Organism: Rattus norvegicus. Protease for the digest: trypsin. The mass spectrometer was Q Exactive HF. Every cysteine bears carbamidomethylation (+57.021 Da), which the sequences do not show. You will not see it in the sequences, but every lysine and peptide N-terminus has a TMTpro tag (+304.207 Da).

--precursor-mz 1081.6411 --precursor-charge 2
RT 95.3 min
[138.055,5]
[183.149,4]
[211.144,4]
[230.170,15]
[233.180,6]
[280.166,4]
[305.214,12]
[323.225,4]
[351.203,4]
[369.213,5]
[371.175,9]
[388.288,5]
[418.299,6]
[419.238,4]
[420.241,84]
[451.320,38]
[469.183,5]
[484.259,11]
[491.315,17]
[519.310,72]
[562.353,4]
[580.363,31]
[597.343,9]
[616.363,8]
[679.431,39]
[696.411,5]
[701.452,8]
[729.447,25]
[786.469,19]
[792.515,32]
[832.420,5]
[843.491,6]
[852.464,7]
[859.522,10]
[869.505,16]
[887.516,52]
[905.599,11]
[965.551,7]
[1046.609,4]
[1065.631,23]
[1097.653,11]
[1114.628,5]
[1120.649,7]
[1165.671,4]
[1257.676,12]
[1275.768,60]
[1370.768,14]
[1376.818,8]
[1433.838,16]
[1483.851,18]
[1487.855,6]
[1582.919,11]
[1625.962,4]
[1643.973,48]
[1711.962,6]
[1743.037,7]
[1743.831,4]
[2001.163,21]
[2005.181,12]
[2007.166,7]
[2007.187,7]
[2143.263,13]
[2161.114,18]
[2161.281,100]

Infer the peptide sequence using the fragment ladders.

The precursor at m/z 1081.6411, charge 2+, has a neutral mass of 2161.268 Da.

y series, C-terminal end first, starting from the mass of water plus a proton (19.018):
y1 451.320: +432.302 = K(+304.21)
y2 580.363: +129.043 = E
y3 679.431: +99.068 = V
y4 792.515: +113.084 = L/I
y5 905.599: +113.084 = L/I
y6 1065.631: +160.032 = C(+57.02)
y8 1275.768: +210.137 = tentatively L/I + P, order unknown
y9 1376.818: +101.050 = T
y10 1433.838: +57.020 = G
y12 1643.973: +210.135 = tentatively L/I + P, order unknown
y13 1743.037: +99.064 = V
Remainder from the last y ion to MH+: 419.24 = D with the terminal +304.21

b ions read from the N-terminal end; the starting point is a proton (1.007):
b1 420.241: +419.234 = D with the terminal +304.21
b2 519.310: +99.069 = V
b3 616.363: +97.053 = P
b4 729.447: +113.084 = L/I
b5 786.469: +57.022 = G
b6 887.516: +101.047 = T
b8 1097.653: +210.137 = tentatively L/I + P, order unknown
b9 1257.676: +160.023 = C(+57.02)
b10 1370.768: +113.092 = L/I
b11 1483.851: +113.083 = L/I
b12 1582.919: +99.068 = V
b13 1711.962: +129.043 = E
From: last b ion; to: whole peptide (MH+ - H2O); difference: 432.30 = K(+304.21)

What the steps support is DVPLGT(210.137 Da)CLLVEK; they leave the rest open. L stands for leucine or isoleucine, which have the same mass.

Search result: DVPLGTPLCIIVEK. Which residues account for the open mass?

210.137 Da is PL, whose residues add up to 210.137.
Whole peptide: calculated 2161.268 Da, measured 2161.268.

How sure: 99%
Fragment assignments: int(PL-CO) 183.15; int(PL) 211.14; whole tag 305.21; int(PLGT) 369.21; int(PLC) 371.18; b(1) 420.24; y(1) 451.32; int(PLCI) 484.26; a(2) 491.32; b(2) 519.31; y(2)-H2O 562.35; y(2) 580.36; int(PLCII) 597.34; b(3) 616.36; y(3) 679.43; int(PLCIIV) 696.41; a(4) 701.45; b(4) 729.45; b(5) 786.47; y(4) 792.52; a(6) 859.52; b(6)-H2O 869.51; b(6) 887.52; y(5) 905.60; y(6) 1065.63; b(8) 1097.65; b(9) 1257.68; y(8) 1275.77; b(10) 1370.77; y(9) 1376.82; y(10) 1433.84; b(11) 1483.85; b(12) 1582.92; y(12)-H2O 1625.96; y(12) 1643.97; b(13) 1711.96; y(13) 1743.04